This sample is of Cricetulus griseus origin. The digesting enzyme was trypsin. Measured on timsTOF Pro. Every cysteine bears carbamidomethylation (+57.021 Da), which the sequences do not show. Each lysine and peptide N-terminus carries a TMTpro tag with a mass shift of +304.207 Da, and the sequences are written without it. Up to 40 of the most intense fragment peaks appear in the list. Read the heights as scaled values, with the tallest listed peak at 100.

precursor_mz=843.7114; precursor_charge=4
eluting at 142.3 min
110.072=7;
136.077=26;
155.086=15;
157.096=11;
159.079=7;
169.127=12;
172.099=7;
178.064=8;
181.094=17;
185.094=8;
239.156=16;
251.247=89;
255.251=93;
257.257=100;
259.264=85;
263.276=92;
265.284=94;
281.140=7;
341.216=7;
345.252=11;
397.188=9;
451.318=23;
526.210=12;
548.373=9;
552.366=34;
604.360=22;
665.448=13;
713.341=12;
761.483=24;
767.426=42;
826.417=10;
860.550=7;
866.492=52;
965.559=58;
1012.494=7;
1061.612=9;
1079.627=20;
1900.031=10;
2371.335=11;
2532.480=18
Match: LADYVVPGCQTVLSPTASEPDTTLTK [0.90]
Formula: C136[13C]14H245N31[15N]4O49S
Matched intensity: 27%
Bonds covered: 8 of 25
Precursor neutral mass: 3370.816 Da
Order taken from the database: L1-D3, P7-E19, P20-T23
Assignments:
451.318  y1
552.366  y2
665.448  y3
1079.627  y7
604.360  b3
767.426  b4
866.492  b5
965.559  b6
1061.612  y7-H2O
136.077  imm Y